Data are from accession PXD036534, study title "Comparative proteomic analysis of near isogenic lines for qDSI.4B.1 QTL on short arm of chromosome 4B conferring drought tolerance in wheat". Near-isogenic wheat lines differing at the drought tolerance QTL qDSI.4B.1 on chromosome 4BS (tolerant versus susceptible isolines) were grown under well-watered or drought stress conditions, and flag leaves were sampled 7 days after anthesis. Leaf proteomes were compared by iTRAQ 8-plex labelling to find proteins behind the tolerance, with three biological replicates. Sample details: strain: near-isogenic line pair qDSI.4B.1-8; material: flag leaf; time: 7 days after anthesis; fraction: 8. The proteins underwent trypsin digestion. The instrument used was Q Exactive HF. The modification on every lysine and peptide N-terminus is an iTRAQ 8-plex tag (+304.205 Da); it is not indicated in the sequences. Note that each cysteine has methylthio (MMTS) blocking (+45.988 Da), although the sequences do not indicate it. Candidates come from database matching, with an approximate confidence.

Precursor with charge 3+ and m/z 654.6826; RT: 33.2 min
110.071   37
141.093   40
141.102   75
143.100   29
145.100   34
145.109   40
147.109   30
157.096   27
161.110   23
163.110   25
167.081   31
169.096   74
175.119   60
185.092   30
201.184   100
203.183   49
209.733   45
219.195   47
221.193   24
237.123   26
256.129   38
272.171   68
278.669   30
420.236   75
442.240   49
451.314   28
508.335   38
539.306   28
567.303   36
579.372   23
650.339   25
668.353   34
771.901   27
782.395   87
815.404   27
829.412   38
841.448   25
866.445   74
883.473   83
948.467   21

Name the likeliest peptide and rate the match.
{"DFTNPSLPTEQRPR": "firm, 99%"}

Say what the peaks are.
157.096 internal PS-CO, 167.081 internal PS-H2O, 175.119 y1, 185.092 internal PS, 272.171 y2, 278.669 y4^2, 420.236 b1, 442.240 y7^2, 539.306 a2, 567.303 b2, 650.339 b3-H2O, 668.353 b3, 771.901 y13^2, 782.395 b4, 866.445 y7-NH3, 883.473 y7, 948.467 b6-H2O

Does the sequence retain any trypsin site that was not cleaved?
No missed sites.